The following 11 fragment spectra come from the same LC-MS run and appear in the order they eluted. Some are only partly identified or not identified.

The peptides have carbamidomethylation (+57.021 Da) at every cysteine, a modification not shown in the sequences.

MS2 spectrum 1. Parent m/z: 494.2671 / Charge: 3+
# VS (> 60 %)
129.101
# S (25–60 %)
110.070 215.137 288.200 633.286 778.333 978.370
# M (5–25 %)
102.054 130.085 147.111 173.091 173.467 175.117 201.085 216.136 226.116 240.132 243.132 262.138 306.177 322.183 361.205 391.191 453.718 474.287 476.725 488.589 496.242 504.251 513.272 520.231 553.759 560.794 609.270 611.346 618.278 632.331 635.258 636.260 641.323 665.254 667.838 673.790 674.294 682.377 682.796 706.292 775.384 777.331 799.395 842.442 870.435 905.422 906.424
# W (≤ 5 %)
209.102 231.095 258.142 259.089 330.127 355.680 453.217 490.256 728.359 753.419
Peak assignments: 147.111 [y1 +K]; 262.138 [y2 +D]; 361.205 [y3 +V]; 474.287 [y4 +I]; 611.346 [y5 +H]; 306.177 [y5^2]; 682.377 [y6 +A]; 753.419 [y7 +A]; 513.272 [b4]; 728.359 [b6 +QS]; 799.395 [b7 +A]; 870.435 [b8 +A]; 504.251 [b9^2 +H]; 560.794 [b10^2 +I]; 667.838 [b12^2 +VD]; 129.101 [y1-H2O]; 130.085 [y1-NH3]; 496.242 [b4-NH3]; 355.680 [b6-H2O^2]; 842.442 [a8]; 488.589 [parent-NH3^3]; 322.183 [int. AHI]; 102.054 [E immonium]; 110.070 [H immonium]
Suggested sequence: QRVEQSAAHIVDK
Assignment confidence: 99%
Other candidates: nothing close
Probably co-isolated: LEEAEKAADESER/3 at m/z 492.90, with 175.117 [y1]; 243.132 [b2]; 391.191 [y3]; 520.231 [y4]; 635.258 [y5]; 706.292 [y6]; 777.331 [y7]; 905.422 [y8]

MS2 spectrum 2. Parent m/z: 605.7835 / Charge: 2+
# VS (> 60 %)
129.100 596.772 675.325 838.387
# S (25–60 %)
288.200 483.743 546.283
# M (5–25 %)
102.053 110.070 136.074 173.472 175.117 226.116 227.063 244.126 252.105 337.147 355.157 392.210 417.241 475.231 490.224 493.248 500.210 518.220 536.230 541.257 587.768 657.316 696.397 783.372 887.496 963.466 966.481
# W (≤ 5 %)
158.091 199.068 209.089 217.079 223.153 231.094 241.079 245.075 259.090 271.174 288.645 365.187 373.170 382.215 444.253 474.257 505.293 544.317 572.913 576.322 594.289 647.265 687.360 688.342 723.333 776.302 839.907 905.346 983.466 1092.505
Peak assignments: 175.117 [y1 +R]; 288.200 [y2 +I]; 417.241 [y3 +E]; 546.283 [y4 +E]; 675.325 [y5 +E]; 838.387 [y6 +Y]; 966.481 [y7 +K]; 483.743 [y7^2]; 541.257 [y8^2 +D]; 245.075 [b2 +ED]; 373.170 [b3 +K]; 536.230 [b4 +Y]; 158.091 [y1-NH3]; 271.174 [y2-NH3]; 657.316 [y5-H2O]; 475.231 [y7-NH3^2]; 227.063 [b2-H2O]; 355.157 [b3-H2O]; 518.220 [b4-H2O]; 647.265 [b5-H2O]; 776.302 [b6-H2O]; 905.346 [b7-H2O]; 102.053 [a1]; 217.079 [a2]; 596.772 [parent-H2O^2]; 231.094 [int. EE-CO]; 241.079 [int. EE-H2O]; 244.126 [int. DK]; 259.090 [int. EE]; 136.074 [Y immonium]
Suggested sequence: EDKYEEEIR
Assignment confidence: 99%
Other candidates: nothing close

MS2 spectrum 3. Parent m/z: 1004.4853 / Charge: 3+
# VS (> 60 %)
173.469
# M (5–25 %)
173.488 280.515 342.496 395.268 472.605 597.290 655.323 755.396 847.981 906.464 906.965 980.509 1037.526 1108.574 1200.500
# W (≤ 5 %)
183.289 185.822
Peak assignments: 755.396 [y9]; 980.509 [y11 +PQ]; 1037.526 [y12 +G]; 906.464 [y22^2]; 1200.500 [b14]; 906.965 [y22^2 iso1]
Suggested sequence: GETGDSGPKGDAGAPGPAGPVGAAGPQGPAGATGPK
Assignment confidence: 60%
Other candidates: anything else - 40%

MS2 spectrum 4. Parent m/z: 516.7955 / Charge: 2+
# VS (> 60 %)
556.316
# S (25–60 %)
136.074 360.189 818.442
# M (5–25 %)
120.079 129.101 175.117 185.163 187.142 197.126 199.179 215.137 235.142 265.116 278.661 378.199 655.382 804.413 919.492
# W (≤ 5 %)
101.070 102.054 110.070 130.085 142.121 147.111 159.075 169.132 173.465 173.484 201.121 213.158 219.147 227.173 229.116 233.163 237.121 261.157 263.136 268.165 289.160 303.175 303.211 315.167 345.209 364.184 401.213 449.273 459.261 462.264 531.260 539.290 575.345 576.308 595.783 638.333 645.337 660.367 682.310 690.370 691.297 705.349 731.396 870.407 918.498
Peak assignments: 175.117 [y1 +R]; 289.160 [y3 +GG]; 459.261 [y5 +VA]; 556.316 [y6 +P]; 278.661 [y6^2]; 655.382 [y7 +V]; 818.442 [y8 +Y]; 919.492 [y9 +T]; 215.137 [b2 +IT]; 378.199 [b3 +Y]; 539.290 [y6-NH3]; 401.213 [y8-NH3^2]; 197.126 [b2-H2O]; 360.189 [b3-H2O]; 187.142 [a2]; 235.142 [int. YV-CO]; 237.121 [int. TY-CO]; 263.136 [int. YV]; 265.116 [int. TY]; 268.165 [int. PVA]; 364.184 [int. TYV]; 136.074 [Y immonium]
Suggested sequence: ITYVPVAGGR
Assignment confidence: 99%
Other candidates: nothing close

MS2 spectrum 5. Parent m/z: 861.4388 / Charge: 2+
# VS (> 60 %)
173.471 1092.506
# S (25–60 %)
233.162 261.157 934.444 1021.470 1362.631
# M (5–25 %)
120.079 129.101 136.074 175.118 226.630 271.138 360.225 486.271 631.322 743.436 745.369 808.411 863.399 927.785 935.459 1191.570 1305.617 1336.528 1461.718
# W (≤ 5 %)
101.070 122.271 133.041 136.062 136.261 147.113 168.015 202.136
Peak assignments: 175.118 [y1 +R]; 863.399 [y7]; 934.444 [y8 +A]; 1021.470 [y9 +S]; 1092.506 [y10 +A]; 1191.570 [y11 +V]; 1362.631 [y13 +GN]; 1461.718 [y14 +V]; 261.157 [b2 +IF]; 360.225 [b3 +V]; 1305.617 [b13]; 233.162 [a2]; 271.138 [int. VGN]; 120.079 [F immonium]
Suggested sequence: IFVGNVASATTEDELR
Assignment confidence: 99%
Other candidates: nothing close

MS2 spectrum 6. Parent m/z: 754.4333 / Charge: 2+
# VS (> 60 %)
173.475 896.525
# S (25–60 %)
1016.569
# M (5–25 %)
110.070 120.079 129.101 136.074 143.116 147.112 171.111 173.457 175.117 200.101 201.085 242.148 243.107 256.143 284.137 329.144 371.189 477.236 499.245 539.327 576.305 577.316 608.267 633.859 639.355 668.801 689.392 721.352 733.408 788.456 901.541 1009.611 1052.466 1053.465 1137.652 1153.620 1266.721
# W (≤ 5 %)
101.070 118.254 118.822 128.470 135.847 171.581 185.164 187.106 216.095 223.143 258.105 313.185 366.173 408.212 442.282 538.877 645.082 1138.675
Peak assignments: 175.117 [y1 +R]; 896.525 [y8]; 1009.611 [y9 +I]; 1137.652 [y10 +Q]; 1266.721 [y11 +E]; 633.859 [y11^2]; 171.111 [b2 +AV]; 242.148 [b3 +A]; 371.189 [b4 +E]; 499.245 [b5 +Q]; 143.116 [a2]; 329.144 [int. AEQ]; 101.070 [Q immonium]
Suggested sequence: AVAEQIPQLVQGVR
Assignment confidence: 90%
Other candidates: nothing close

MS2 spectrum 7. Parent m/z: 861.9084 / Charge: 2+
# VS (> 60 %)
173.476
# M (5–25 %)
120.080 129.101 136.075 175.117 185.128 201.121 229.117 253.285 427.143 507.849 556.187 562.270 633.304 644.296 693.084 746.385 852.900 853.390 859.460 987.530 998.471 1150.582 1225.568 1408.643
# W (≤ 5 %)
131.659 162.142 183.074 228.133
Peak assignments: 175.117 [y1 +R]; 562.270 [y4 +NSW]; 633.304 [y5 +A]; 746.385 [y6 +L]; 859.460 [y7 +I]; 987.530 [y8 +Q]; 1150.582 [y9 +Y]; 183.074 [b2-NH3]; 427.143 [b4-NH3]; 556.187 [b5-NH3]; 852.900 [parent-H2O^2]; 853.390 [parent-NH3^2]; 136.075 [Y immonium]
Suggested sequence: QADEEYQILANSWR
Assignment confidence: 90%
Other candidates: nothing close

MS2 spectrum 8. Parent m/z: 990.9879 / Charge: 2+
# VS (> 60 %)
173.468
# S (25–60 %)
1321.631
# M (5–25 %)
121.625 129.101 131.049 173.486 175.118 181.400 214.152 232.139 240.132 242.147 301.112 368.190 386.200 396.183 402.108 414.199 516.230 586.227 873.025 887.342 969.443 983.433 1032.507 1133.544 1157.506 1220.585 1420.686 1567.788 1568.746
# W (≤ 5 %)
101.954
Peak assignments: 175.118 [y1 +R]; 232.139 [y2 +G]; 1032.507 [y9]; 1133.544 [y10 +T]; 1220.585 [y11 +S]; 1321.631 [y12 +T]; 301.112 [b3 +EGN]; 414.199 [b4 +I]; 396.183 [b4-H2O]; 386.200 [a4]
Suggested sequence: EGNIFVTSTGCEDIILGR
Assignment confidence: 99%
Other candidates: nothing close

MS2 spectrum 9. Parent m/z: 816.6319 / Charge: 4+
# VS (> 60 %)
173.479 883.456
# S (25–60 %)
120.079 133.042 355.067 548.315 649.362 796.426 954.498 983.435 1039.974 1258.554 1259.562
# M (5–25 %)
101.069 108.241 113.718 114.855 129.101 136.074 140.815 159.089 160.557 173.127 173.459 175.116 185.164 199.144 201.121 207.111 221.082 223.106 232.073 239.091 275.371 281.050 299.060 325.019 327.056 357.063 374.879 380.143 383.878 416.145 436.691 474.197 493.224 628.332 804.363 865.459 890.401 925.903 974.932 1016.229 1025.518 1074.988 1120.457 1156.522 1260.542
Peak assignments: 175.116 [y1 +R]; 548.315 [y4 +PLY]; 649.362 [y5 +T]; 796.426 [y6 +F]; 883.456 [y7 +S]; 954.498 [y8 +A]; 1025.518 [y9 +A]; 201.121 [b2 +SL]; 1258.554 [b11]; 925.903 [b16^2]; 983.435 [b17^2 +D]; 1039.974 [b18^2 +I]; 865.459 [y7-H2O]; 974.932 [b17-NH3^2]; 173.127 [a2]; 232.073 [int. CA]; 474.197 [int. NPFD]; 101.069 [Q immonium]; 120.079 [F immonium]; 133.042 [C(cam) immonium]; 136.074 [Y immonium]; 1259.562 [b11 iso1]
Suggested sequence: SLTDAHQLNYDPHNPFDICAASFTPLYR
Assignment confidence: 90%
Other candidates: nothing close

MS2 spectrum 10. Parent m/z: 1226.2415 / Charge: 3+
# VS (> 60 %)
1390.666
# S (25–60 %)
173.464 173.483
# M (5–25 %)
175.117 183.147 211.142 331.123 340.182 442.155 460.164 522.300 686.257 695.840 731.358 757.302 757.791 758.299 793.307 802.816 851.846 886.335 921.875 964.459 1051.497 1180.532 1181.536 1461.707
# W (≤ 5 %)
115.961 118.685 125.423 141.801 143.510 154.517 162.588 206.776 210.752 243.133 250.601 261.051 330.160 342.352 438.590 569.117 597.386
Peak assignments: 175.117 [y1 +R]; 522.300 [y4 +LSF]; 964.459 [y8]; 1051.497 [y9 +S]; 1180.532 [y10 +E]; 1390.666 [y12 +PI]; 695.840 [y12^2]; 1461.707 [y13 +A]; 731.358 [y13^2]; 331.123 [b4]; 460.164 [b5 +E]; 686.257 [b7 +PE]; 886.335 [b9 +AE]; 442.155 [b5-H2O]; 183.147 [int. PI-CO]; 211.142 [int. PI]; 243.133 [int. IE]; 340.182 [int. PIE]; 1181.536 [y10 iso1]
Suggested sequence: SGDAEPEAEGSAQSESAVASIELAPIESPTEDLSFR
Assignment confidence: 90%
Other candidates: nothing close

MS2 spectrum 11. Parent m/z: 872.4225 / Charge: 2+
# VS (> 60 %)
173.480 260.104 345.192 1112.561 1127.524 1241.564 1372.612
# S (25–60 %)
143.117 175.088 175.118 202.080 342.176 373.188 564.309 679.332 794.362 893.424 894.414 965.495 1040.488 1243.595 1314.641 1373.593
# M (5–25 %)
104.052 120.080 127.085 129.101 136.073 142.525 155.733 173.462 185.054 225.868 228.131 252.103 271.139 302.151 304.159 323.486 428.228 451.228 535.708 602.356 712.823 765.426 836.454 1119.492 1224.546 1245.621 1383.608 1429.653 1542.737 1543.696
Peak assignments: 175.118 [y1 +R]; 602.356 [y5]; 765.426 [y6 +Y]; 836.454 [y7 +A]; 965.495 [y8 +E]; 1112.561 [y9 +F]; 1243.595 [y10 +M]; 1314.641 [y11 +A]; 1429.653 [y12 +D]; 1542.737 [y13 +I]; 202.080 [b2 +SN]; 185.054 [b2-NH3]; 104.052 [M immonium]; 120.080 [F immonium]; 136.073 [Y immonium]
Suggested sequence: SNIDAMFEAYISNLR
Assignment confidence: 99%
Other candidates: nothing close

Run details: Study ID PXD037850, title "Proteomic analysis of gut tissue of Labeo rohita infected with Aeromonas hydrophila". The sample under study is from Labeo rohita. Sample details: material: intestine tissue; treatment: vehicle (PBS injection); time: 48 hours post infection. Protein cleavage by trypsin. Data were collected with HCD fragmentation on Orbitrap Fusion.